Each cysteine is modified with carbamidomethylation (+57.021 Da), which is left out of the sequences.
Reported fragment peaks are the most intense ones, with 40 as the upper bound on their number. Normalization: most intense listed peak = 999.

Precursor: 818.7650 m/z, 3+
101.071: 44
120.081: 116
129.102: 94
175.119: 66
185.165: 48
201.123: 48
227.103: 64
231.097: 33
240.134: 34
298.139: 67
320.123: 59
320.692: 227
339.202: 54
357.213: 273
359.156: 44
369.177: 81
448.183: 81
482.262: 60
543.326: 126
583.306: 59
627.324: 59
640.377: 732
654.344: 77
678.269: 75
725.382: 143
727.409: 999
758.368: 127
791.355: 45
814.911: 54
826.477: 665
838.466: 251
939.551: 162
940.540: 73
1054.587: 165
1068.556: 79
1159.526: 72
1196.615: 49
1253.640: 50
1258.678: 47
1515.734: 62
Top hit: KEVPEAAITEQGFDIVSPPGTLR
Confidence: 99%
Theoretical neutral mass: 2453.2802 Da | Error: -2.9 ppm | Explained intensity: 89% | Bonds covered: 15 of 22 | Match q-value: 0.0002 | Species: Toxoplasma gondii | Precursor neutral mass: 2453.273 Da
Marked peaks: 101.07 Q immonium; 120.08 F immonium; 175.12 y(1); 227.10 internal-PE; 231.10 internal-TE; 240.13 b(2)-H2O; 298.14 internal-PEA; 320.12 internal-GFD; 320.69 y(6)++; 339.20 b(3)-H2O; 357.21 b(3); 359.16 internal-TEQ; 369.18 internal-PEAA; 448.18 internal-QGFD; 482.26 internal-PEAAI; 543.33 y(5); 583.31 b(5); 627.32 b(12)++; 640.38 y(6); 654.34 b(6); 725.38 b(7); 727.41 y(7); 758.37 b(14)++; 814.91 b(15)++; 826.48 y(8); 838.47 b(8); 1054.59 y(10); 1068.56 b(10); 1196.62 b(11); 1253.64 b(12); 1258.68 y(12); 1515.73 b(14)

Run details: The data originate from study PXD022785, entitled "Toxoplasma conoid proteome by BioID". Derived from Toxoplasma gondii RH. Digestion: trypsin. Mass spectrometer: Q Exactive.